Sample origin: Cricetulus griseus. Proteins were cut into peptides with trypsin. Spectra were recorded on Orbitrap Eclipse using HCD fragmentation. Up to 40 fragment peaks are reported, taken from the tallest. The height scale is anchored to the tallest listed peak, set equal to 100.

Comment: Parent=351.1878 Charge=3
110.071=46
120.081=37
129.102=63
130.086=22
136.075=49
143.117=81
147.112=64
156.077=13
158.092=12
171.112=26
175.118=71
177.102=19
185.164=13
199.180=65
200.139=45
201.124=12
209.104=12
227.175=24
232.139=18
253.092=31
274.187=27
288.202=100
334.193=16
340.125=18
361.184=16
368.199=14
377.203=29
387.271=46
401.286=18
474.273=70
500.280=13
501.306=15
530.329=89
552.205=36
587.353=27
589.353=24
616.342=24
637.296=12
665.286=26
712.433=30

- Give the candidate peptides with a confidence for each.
  SDHPDLVLR (confident)

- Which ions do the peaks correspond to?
  175.118: y1, 288.202: y2, 387.271: y3, 712.433: y6, 340.125: b3, 552.205: b5, 665.286: b6, 158.092: y1-NH3, 637.296: a6, 110.071: immonium H

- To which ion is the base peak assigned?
  The ion observed at m/z 288.202 is y2. It represents the last 2 residues (LR), charge 1+.

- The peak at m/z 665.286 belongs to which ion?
  m/z 665.286 is labelled b6, which refers to the first 6 residues (SDHPDL), charge 1+.

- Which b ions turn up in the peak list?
  b3, b5 and b6.